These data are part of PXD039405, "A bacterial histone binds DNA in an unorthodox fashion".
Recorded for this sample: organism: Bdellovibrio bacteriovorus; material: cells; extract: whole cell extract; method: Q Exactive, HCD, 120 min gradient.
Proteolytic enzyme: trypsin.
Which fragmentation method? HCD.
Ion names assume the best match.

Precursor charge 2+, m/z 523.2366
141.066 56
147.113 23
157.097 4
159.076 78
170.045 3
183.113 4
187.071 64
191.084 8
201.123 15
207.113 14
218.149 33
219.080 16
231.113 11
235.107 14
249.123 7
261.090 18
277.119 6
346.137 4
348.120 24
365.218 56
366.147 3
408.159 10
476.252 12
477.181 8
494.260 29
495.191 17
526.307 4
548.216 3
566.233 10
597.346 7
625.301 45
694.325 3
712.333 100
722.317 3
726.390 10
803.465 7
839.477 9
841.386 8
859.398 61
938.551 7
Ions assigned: y1 +K at 147.113, y2 +A at 218.149, y3 +F at 365.218, y4 +E at 494.260, y5 +M at 625.301, y6 +S at 712.333, y7 +F at 859.398, b2 +GE at 187.071, y2-NH3 at 201.123, y4-H2O at 476.252, y6-H2O at 694.325, y7-H2O at 841.386, a2 at 159.076, internal-SM-CO at 191.084, internal-FS-CO at 207.113, internal-SM at 219.080, internal-FS at 235.107, internal-EF-CO at 249.123, internal-ME at 261.090, internal-EF at 277.119, internal-SME at 348.120, internal-FSM at 366.147, internal-MEF at 408.159, internal-EFSM at 495.191
Candidate peptides:
#1 GEFSMEFAK 99%
Mods: none
Chemical formula: C47H68N10O15S
Monoisotopic mass: 1044.4586 Da
Error: +0.0 ppm
Matched intensity: 82%
Backbone bonds with an ion: 7 of 8
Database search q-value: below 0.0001
Source protein: Elongation factor G 2 (fusA2, Q6MP77)
Residues: 669-677
Protein's organism: Bdellovibrio bacteriovorus
Measured neutral mass: 1044.459 Da
Order not shown by the fragments: G1-E2
Probable second peptide in the scan: EVSPSEVLEAHITR, 3+, precursor 522.94. Ions: y4 at 526.307, y5 at 597.346, y6 at 726.390, y7 at 839.477